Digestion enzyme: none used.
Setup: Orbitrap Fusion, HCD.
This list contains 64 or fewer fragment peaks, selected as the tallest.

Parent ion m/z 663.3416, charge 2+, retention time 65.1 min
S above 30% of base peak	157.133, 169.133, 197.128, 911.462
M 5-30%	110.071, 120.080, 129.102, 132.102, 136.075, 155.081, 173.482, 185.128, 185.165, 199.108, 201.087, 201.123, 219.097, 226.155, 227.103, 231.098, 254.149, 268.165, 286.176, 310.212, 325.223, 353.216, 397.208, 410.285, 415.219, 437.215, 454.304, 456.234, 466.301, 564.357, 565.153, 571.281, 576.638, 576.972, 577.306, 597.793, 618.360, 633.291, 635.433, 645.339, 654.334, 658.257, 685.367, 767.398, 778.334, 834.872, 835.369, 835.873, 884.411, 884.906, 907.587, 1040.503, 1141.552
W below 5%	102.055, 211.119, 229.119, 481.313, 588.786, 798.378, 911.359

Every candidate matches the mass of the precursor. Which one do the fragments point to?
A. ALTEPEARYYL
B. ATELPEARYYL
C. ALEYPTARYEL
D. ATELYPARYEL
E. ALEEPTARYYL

A, sequence ALTEPEARYYL. Per candidate, the matched b and y ions number 11 for A, 7 for B, 5 for C, 6 for D and 6 for E.

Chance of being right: 99%
Explained peaks: Imm-E = 102.06; y1 = 132.10; Imm-Y = 136.08; a2 = 157.13; b2 = 185.13; b3-H2O = 268.17; b3 = 286.18; b4-H2O = 397.21; b4 = 415.22; y7^2+ = 456.23; y9^2+ = 571.28; b10-H2O^2+ = 588.79; b10^2+ = 597.79; precursor-H2O^2+ = 654.33; y5 = 685.37; y7 = 911.46; y8 = 1040.50; y9 = 1141.55